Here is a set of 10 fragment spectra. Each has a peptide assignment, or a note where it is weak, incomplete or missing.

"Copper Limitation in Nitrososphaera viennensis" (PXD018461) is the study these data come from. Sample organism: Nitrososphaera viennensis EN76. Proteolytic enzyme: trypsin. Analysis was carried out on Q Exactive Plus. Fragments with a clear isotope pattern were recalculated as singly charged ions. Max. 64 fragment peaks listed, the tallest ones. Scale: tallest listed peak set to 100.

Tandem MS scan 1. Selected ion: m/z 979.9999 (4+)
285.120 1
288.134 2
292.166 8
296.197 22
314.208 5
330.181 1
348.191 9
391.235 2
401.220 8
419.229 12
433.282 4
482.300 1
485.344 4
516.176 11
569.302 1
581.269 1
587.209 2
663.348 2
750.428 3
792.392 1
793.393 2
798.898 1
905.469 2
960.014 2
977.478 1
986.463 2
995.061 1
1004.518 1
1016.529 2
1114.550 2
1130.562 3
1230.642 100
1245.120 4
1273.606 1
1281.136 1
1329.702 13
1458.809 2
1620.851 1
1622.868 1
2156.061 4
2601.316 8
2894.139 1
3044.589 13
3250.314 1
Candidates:
* ISLFASVEQQNVISC(+57.02)HDAPSIYKVPEVIESQGMLK [probable]
Bond coverage: 10 of 34 | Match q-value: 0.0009 | Protein match: CTP synthase (pyrG, A0A060HNG8)
Interpreted peaks: {"y11": 1230.642, "b3-H2O": 296.197, "y12": 1329.702, "int(SLFA)": 419.229, "int(SLF)": 348.191, "y23": 2601.316, "int(YK)": 292.166, "b3": 314.208, "y6": 663.348, "y8": 905.469, "b30+++": 1114.550, "y3": 391.235, "y7": 792.392, "y14": 1620.851, "int(SLF-H2O)": 330.181}

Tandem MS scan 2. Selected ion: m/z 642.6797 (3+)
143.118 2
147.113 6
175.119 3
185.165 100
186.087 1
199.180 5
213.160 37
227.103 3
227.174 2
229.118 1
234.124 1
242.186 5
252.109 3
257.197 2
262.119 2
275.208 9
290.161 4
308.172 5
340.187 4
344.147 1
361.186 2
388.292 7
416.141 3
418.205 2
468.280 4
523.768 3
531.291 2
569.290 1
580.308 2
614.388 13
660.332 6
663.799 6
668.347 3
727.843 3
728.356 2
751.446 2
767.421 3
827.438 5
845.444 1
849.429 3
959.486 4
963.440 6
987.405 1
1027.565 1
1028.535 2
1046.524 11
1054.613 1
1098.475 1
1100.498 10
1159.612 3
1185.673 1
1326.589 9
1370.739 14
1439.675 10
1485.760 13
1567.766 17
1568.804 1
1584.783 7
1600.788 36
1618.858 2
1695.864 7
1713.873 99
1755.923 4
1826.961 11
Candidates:
* GIHNFVVISGGGKELGGER [probable]
Bond coverage: 13 of 18 | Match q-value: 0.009 | Protein match: CoA-binding protein (NVIE_003120, A0A060HMT2)
Interpreted peaks: {"y11": 1046.524, "y6": 660.332, "y8-H2O": 827.438, "b3": 308.172, "y17": 1755.923, "y10": 959.486, "b3-H2O": 290.161, "y11++": 523.768, "b7": 767.421, "y1": 175.119, "b6": 668.347, "y12": 1159.612, "y16": 1618.858, "y5": 531.291, "a2": 143.118, "y3": 361.186, "y4": 418.205, "y12++": 580.308, "b5": 569.290, "y8": 845.444}

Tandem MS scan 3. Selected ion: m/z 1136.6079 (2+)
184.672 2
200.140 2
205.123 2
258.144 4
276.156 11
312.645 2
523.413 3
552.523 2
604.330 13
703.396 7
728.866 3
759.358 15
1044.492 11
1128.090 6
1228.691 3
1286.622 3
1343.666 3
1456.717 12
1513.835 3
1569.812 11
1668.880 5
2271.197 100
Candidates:
* RLSEASDGLDIEGLIVTNIEK [probable]
Bond coverage: 7 of 20 | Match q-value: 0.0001 | Protein match: Uncharacterized protein (NVIE_000760, A0A060HBV5)
Interpreted peaks: {"b7": 759.358, "y5": 604.330, "b14": 1456.717, "b10": 1044.492, "b15": 1569.812, "y2": 276.156, "y6": 703.396, "precursor-NH3++": 1128.090, "b16": 1668.880, "y2-H2O": 258.144, "y14": 1513.835, "b12": 1286.622, "b14++": 728.866}

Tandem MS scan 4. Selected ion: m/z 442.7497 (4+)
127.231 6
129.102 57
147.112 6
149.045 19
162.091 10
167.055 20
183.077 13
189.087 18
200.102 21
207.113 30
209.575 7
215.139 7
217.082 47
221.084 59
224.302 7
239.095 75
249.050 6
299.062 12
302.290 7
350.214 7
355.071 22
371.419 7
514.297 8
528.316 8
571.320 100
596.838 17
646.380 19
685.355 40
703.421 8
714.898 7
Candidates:
* FSELVHKEVKGELPR [probable]
Bond coverage: 6 of 14 | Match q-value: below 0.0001 | Protein match: Succinyl-CoA ligase (ADP-forming) beta subunit (sucC, A0A060HDX2)
Interpreted peaks: {"y5": 571.320, "a2": 207.113, "y11++": 646.380, "y10++": 596.838, "y9++": 528.316, "y4": 514.297, "y6++": 350.214}

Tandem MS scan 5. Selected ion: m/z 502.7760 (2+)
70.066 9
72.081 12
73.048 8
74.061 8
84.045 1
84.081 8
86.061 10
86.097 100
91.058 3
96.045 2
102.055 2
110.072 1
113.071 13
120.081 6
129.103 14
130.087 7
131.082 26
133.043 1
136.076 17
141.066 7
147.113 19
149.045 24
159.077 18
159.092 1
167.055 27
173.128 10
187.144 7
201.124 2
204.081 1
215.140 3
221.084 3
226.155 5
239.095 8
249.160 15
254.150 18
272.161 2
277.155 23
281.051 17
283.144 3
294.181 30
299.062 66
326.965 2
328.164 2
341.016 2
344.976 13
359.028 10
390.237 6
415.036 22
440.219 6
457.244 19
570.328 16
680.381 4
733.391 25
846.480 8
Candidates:
* GTLYLYFK [confident]
Bond coverage: 6 of 7 | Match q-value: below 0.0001
Interpreted peaks: {"L/I immonium": 86.097, "y2": 294.181, "a2": 131.082, "y5": 733.391, "y2-NH3": 277.155, "y1": 147.113, "y3": 457.244, "b3-H2O": 254.150, "b2": 159.077, "Y immonium": 136.076, "y4": 570.328, "y1-H2O": 129.103, "y6": 846.480, "K-NH3 immonium": 84.081, "T immonium": 74.061, "b2-H2O": 141.066, "int(TL-CO)": 187.144, "y1-NH3": 130.087, "y3-NH3": 440.219, "F immonium": 120.081, "int(LYL)": 390.237, "int(TL)": 215.140, "b3": 272.161}

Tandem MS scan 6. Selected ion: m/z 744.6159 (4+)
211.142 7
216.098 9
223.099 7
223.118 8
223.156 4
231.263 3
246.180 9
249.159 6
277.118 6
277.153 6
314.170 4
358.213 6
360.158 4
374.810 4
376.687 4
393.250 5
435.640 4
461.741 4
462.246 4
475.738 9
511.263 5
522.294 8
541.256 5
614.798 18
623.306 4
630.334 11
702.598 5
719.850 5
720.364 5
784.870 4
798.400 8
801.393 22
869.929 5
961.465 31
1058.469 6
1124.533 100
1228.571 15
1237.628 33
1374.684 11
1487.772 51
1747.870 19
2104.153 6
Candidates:
* AVIEDREHMFPLYHIYYFEEFVK [confident]
Bond coverage: 12 of 22 | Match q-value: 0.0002 | Protein match: Alpha-aminoadipate lysW ligase LysX (lysX1, A0A060HMP5)
Interpreted peaks: {"y8": 1124.533, "y9": 1237.628, "y7": 961.465, "b13++": 801.393, "y13": 1747.870, "b10++": 614.798, "b10": 1228.571, "y10": 1374.684, "y2": 246.180, "b8++": 475.738, "y6": 798.400, "y4": 522.294, "int(PL)": 211.142, "int(LY-CO)": 249.159, "int(FPL)": 358.213, "int(FE)": 277.118, "int(LY)": 277.153, "b14++": 869.929, "b9++": 541.256, "int(PLYH)": 511.263, "b12++": 719.850, "y3": 393.250}

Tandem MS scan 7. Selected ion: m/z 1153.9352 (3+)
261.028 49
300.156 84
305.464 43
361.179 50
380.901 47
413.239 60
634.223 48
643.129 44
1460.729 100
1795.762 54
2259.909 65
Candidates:
* VAEIKGPLMVIDGITKASFDELVEIETAEGER [possible]
Interpreted peaks: {"b3": 300.156, "b4": 413.239, "y3": 361.179}

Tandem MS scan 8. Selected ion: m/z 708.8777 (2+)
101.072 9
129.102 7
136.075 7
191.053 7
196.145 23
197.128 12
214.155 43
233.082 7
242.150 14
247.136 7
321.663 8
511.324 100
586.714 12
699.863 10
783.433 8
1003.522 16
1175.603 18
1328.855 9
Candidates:
* QIATGYNGTPPGIK [probable]
Bond coverage: 4 of 13 | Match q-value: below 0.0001 | Protein match: Putative CMP/dCMP deaminase zinc-binding (NVIE_018420, A0A060HKT7)
Interpreted peaks: {"y5": 511.324, "a2": 214.155, "y12": 1175.603, "y10": 1003.522, "b2": 242.150, "a1": 101.072, "y8": 783.433, "y1-H2O": 129.102, "Y immonium": 136.075}

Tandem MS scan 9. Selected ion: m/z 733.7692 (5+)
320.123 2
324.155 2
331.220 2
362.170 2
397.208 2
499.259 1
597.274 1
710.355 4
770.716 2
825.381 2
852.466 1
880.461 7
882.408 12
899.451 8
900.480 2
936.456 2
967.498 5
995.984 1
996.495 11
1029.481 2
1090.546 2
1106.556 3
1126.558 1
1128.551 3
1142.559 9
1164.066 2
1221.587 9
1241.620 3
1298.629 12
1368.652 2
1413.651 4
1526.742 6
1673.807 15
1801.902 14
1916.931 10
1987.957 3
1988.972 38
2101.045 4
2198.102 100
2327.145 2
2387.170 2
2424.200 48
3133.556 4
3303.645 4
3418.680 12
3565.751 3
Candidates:
* VFDGLGRPNDGLPEPIADKFLDVNGEPMNPERR [confident]
Bond coverage: 18 of 32 | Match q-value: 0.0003 | Protein match: A-type ATP synthase subunit B (atpB, A0A060HSU8)
Interpreted peaks: {"y19": 2198.102, "y21": 2424.200, "y14": 1673.807, "y15": 1801.902, "y11": 1298.629, "y31": 3418.680, "y16": 1916.931, "y7": 899.451, "y13": 1526.742, "y28": 3133.556, "y12": 1413.651, "y30": 3303.645, "y18": 2101.045, "b12": 1241.620, "y17": 1987.957, "b11": 1128.551, "y32": 3565.751, "y2": 331.220, "b3": 362.170, "int(PEP)": 324.155, "y20": 2327.145, "y20++": 1164.066, "int(GLPE)": 397.208, "y19-H2O++": 1090.546, "int(FDG)": 320.123}

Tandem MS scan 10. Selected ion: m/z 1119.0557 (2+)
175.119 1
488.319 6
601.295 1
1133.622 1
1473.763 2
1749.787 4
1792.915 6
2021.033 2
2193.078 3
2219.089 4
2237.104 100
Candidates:
* SEIDRYPNEATVGTTDIVTR [probable]
Bond coverage: 7 of 19 | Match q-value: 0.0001 | Protein match: Small ribosomal subunit protein eS8 (rps8e, A0A060HMZ5)
Interpreted peaks: {"precursor": 2237.104, "y4": 488.319, "y16": 1792.915, "b16": 1749.787, "y14": 1473.763, "y18": 2021.033, "y1": 175.119, "y11": 1133.622, "b5": 601.295}